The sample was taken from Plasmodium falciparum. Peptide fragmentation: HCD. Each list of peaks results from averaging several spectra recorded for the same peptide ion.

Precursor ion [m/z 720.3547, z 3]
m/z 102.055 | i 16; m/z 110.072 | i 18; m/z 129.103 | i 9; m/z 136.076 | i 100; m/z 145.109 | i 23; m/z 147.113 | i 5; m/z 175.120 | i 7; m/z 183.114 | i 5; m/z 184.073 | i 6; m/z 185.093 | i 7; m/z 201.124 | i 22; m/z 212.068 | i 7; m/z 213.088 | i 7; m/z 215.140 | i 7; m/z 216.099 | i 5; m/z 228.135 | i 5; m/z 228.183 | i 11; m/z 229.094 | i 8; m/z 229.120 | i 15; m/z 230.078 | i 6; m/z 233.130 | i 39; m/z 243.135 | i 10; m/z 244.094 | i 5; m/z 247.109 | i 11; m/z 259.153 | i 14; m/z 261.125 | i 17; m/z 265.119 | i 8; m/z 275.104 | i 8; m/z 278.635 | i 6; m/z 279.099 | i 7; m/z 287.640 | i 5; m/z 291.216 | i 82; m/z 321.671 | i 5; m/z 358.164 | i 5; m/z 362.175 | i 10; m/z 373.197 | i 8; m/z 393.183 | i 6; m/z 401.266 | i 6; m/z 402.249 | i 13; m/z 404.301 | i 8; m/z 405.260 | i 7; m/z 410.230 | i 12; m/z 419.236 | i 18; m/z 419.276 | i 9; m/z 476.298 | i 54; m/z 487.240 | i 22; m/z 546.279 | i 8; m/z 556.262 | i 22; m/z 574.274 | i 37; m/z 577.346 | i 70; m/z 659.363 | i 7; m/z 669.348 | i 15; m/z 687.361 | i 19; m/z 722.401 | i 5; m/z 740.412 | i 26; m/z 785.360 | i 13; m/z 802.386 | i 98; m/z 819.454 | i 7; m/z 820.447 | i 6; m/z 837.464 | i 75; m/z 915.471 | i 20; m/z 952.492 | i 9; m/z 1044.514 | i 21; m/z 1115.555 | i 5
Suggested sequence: (itraq4)-NNNSIDLEYDPYTGQK(itraq4) (secure, 99%)
Chemical formula: C88[13C]6H143N23[15N]2O33; Calculated monoisotopic mass: 2158.0422 Da; Bonds covered: 15 of 15; Residues whose order the peaks leave open: none
Assigned peaks:
immonium Y	136.076
b6	802.386
y1	291.216
y6	837.464
y4	577.346
y3	476.298
internal PY-CO	233.130
b4	574.274
y5	740.412
cleaved tag	145.109
b4-H2O	556.262
b3	487.240
internal SI	201.124
b8	1044.514
b7	915.471
b5	687.361
y6++	419.236
internal PY	261.125
immonium E	102.055
b5-H2O	669.348
internal ID	229.120
b1	259.153
b6-NH3	785.360
y2-NH3	402.249
y6-H2O++	410.230
internal YT-H2O	247.109
internal LE	243.135
internal PYT	362.175
y2	419.276
y7	952.492
a4	546.279
b2	373.197
internal NN	229.094
internal YT	265.119
internal YD	279.099
internal DP-CO	185.093
internal DP	213.088
y6-H2O	819.454
internal LE-CO	215.140
a5	659.363
y2-H2O	401.266
y6-H2O M+1	820.447
y5-H2O	722.401
y8	1115.555
internal DLE	358.164
internal SI-H2O	183.114